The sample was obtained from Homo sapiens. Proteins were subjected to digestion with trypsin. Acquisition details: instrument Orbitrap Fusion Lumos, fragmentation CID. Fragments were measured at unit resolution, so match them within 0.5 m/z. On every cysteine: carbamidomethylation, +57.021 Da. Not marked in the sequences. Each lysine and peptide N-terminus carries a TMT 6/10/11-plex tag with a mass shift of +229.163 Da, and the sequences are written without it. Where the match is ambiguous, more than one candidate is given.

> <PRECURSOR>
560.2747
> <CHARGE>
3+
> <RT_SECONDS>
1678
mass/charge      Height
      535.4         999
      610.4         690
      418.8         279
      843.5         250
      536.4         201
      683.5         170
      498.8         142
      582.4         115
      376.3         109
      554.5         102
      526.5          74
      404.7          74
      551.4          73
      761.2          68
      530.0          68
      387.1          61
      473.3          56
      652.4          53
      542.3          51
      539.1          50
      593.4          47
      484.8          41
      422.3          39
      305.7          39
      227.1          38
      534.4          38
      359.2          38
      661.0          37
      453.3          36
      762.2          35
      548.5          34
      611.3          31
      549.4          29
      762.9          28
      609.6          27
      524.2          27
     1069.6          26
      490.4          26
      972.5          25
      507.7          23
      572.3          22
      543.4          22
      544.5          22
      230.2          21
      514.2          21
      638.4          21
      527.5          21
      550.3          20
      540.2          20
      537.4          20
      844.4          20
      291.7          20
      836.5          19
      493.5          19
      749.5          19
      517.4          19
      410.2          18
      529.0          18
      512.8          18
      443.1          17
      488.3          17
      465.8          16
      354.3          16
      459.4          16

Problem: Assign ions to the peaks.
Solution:
b3^2 305.7
y1 376.3
b5^2 418.8
y4^2 422.3
b2 473.3
b6^2 498.8
y6^2 535.4
y2 536.4
y2 13C 537.4
precursor-18^3 554.5
b7^2 572.3
a3 582.4
b3-17 593.4
b3 610.4
b3 13C 611.3
y8^2 661.0
y3 683.5
b5 836.5
y4 843.5
y4 13C 844.4
y5 972.5
y6 1069.6

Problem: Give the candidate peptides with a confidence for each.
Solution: ENHPECFCK
Est. probability: 99%